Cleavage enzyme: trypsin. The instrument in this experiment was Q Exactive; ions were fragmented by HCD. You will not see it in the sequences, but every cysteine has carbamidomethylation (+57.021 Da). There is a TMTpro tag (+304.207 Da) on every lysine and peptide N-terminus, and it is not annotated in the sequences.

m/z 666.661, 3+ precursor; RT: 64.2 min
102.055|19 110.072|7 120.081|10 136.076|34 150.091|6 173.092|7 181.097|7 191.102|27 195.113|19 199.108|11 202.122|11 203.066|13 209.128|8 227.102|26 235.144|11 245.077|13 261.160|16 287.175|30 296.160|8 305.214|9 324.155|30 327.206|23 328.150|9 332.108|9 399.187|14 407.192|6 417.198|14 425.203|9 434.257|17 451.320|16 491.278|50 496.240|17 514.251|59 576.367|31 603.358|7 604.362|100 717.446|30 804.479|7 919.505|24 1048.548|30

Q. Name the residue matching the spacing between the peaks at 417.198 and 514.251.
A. The separation is 97.053, consistent with proline (P) at residue mass 97.053.

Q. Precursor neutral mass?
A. 1996.961 Da, which is the difference m/z − 1.00728 multiplied by 3.

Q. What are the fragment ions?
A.
* 102.06 = imm E
* 136.08 = imm Y
* 173.09 = y2-H2O
* 191.10 = y2
* 195.11 = int(PP)
* 199.11 = int(PE-CO)
* 203.07 = int(SD)
* 227.10 = int(PE)
* 245.08 = int(DE)
* 305.21 = whole tag
* 324.16 = int(PPE)
* 328.15 = int(PET)
* 332.11 = int(SDE)
* 399.19 = y4-H2O
* 417.20 = y4
* 425.20 = int(PPET)
* 434.26 = b1
* 491.28 = b2
* 496.24 = y5-H2O
* 514.25 = y5
* 576.37 = a3
* 604.36 = b3
* 717.45 = b4
* 804.48 = b5
* 919.51 = b6
* 1048.55 = b7

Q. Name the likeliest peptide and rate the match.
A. EGILSDEIYCPPETA
P(correct): 0.99

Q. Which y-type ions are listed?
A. y2, y4 and y5.

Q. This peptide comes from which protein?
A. Ezrin (EZR, P15311), residues 108 to 122.

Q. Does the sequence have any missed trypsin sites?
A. Zero.